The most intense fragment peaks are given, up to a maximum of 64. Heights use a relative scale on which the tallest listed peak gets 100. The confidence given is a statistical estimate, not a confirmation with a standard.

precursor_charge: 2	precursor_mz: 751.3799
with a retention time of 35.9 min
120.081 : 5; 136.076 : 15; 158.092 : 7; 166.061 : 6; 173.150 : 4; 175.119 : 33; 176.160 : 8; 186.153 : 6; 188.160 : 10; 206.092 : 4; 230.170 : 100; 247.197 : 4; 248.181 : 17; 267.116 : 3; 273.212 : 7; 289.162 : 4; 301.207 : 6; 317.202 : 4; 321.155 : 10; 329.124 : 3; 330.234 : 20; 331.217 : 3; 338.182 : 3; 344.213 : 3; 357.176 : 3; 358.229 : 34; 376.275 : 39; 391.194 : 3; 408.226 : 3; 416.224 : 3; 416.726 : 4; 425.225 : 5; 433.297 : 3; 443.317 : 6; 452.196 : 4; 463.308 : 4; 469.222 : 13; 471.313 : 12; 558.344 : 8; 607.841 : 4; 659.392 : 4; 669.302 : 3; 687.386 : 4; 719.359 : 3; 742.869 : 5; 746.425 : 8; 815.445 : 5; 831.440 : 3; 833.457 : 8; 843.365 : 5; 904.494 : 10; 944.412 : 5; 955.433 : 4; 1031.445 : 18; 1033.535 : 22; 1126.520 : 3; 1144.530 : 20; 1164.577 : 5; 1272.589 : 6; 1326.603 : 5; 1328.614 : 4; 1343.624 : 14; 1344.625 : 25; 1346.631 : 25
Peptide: (tmt)-QISTSSAEMYR (99%)
Modifications: a TMT 6/10/11-plex tag on the N-terminus
Formula: C60[13C]4H105N16[15N]O22S
Precursor error: +0.5 ppm
Share of listed intensity explained: 59%
Bonds covered: 10 of 10
Measured neutral mass: 1500.745 Da
Stretches of unproven order: none
Fragment matches:
ion	m/z
y1	175.12
y2	338.18
y3	469.22
y5	669.30
y7	843.37
y8	944.41
y9	1031.45
y10	1144.53
b1	358.23
b2	471.31
b3	558.34
b4	659.39
b5	746.43
b6	833.46
b7	904.49
b8	1033.54
b9	1164.58
y1-NH3	158.09
y2-NH3	321.16
y3-NH3	452.20
y10-H2O	1126.52
b6-H2O	815.45
a1	330.23
a2	443.32
parent-NH3²⁺	742.87
immonium Y	136.08
intact tag	230.17

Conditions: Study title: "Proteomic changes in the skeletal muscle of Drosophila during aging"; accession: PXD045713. Species: Drosophila melanogaster. Recorded for this sample: run type: fraction series; strain: w1118; material: thorax (skeletal muscle), male; mixed conditions: age 1 week and 8 weeks; fraction: 13. Digestion: trypsin. The spectra come from Orbitrap Fusion, and fragmentation was by HCD.